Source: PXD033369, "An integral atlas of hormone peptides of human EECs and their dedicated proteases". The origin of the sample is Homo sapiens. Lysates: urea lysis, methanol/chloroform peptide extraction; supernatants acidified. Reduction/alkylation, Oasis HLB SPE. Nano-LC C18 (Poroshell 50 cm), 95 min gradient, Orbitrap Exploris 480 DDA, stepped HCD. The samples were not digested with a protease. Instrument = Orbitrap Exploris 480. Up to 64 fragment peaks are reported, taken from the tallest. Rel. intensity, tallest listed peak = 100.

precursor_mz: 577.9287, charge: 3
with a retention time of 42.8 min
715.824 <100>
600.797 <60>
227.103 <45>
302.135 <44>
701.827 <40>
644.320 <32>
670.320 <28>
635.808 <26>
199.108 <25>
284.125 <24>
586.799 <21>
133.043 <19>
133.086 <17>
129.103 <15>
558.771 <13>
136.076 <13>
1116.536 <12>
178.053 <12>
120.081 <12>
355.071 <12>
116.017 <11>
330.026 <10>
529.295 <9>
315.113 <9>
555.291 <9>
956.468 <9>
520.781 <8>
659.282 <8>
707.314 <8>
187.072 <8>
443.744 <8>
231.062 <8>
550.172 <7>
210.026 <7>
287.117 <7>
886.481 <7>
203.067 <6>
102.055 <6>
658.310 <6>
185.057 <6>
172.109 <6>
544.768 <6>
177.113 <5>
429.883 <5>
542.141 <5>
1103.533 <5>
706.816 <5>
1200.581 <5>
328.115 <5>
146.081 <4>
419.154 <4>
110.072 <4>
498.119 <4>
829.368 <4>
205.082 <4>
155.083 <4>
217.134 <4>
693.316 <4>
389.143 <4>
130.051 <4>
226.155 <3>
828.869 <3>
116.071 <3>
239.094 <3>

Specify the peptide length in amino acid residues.
Residue count: 15.

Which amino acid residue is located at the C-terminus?
Residue: glycine (G).

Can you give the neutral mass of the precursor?
Subtract 1.00728 from the m/z and multiply the result by 3: 1730.764 Da.

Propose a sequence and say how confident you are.
DDPFKDRELPGC[+57.0215]PEG
Posterior probability: 0.99
Other candidates: n/a

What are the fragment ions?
{"imm E": 102.055, "imm F": 120.081, "imm C(cam)": 133.043, "y2-H2O": 187.072, "a2": 203.067, "y2": 205.082, "b2": 231.062, "y3-H2O": 284.125, "y3": 302.135, "int(PGC[+57.0215])": 315.113, "b3": 328.115, "b9++": 558.771, "b11++": 635.808, "b12-H2O++": 706.816, "b12-NH3++": 707.314, "b12++": 715.824, "b14++": 828.869, "b14++ isotope": 829.368, "b9": 1116.536}

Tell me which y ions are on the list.
y2 and y3.

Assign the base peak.
The peak at m/z 715.824 is b12++: the first 12 residues (DDPFKDRELPGC), charge 2+.